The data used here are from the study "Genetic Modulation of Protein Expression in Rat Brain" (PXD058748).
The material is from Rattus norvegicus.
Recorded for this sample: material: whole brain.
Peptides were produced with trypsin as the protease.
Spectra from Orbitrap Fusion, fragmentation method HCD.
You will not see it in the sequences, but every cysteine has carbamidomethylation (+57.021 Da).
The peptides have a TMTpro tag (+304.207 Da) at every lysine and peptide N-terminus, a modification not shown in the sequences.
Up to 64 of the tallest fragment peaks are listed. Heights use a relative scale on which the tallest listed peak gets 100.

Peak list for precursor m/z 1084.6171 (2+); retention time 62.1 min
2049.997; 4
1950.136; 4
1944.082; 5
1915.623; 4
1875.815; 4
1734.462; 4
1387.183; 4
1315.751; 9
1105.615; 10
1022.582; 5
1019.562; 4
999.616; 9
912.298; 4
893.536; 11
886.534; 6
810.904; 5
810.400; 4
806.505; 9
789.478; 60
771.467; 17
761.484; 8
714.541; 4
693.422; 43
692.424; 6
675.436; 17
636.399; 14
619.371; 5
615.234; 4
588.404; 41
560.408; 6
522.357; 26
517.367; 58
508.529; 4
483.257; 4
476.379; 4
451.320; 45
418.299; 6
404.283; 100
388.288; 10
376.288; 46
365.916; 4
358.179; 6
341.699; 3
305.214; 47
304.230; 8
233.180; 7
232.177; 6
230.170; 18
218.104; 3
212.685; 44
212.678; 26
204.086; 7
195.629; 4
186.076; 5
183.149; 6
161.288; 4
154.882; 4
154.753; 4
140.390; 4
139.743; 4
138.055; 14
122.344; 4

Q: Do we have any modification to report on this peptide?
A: Yes. Modification list: oxidation on M8.

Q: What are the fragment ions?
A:
451.320 → y1
522.357 → y2
636.399 → y3
693.422 → y4
806.505 → y5
893.536 → y6
1022.582 → y7
404.283 → b1
517.367 → b2
588.404 → b3
675.436 → b4
789.478 → b5
886.534 → b6
999.616 → b7
619.371 → y3-NH3
1105.615 → y8-CH4SO
1315.751 → y10-CH4SO
771.467 → b5-H2O
376.288 → a1
560.408 → a3
761.484 → a5
358.179 → internal PIM[+15.9949]
305.214 → tag ion

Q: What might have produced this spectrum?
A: VLASNPIM[+15.9949]ESIGNAK
Estimated confidence: 99%

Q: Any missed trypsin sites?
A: It has none.

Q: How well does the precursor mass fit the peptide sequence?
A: Compared with the calculated m/z (1084.6157), the error amounts to +1.3 ppm.

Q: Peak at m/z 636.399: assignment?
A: The identity of the m/z 636.399 peak is y3: the last 3 residues (NAK), charge 1+.